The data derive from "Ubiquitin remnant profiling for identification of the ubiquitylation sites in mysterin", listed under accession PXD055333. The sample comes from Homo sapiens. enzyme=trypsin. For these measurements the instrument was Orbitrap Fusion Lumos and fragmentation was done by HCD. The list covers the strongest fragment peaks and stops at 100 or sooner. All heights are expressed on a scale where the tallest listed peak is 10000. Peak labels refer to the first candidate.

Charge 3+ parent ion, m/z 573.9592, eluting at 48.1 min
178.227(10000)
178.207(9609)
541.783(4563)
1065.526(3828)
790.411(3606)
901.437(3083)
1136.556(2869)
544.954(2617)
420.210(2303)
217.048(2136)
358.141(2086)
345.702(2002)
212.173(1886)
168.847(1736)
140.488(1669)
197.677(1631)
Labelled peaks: {"420.210": "y4", "790.411": "y6", "1065.526": "y8", "1136.556": "y9", "901.437": "y7-NH3"}
Top hit: LDNQLAFQQK[GG]DASK
Posterior probability: 0.90
Modifications: a diglycine remnant of ubiquitin on K10
Calculated mass: 1718.8588 Da
Error: -1.7 ppm
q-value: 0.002
Species: Homo sapiens
Neutral mass: 1718.856 Da
Stretches of unproven order: L1-L5, F7-Q8, Q9-K10, D11-K14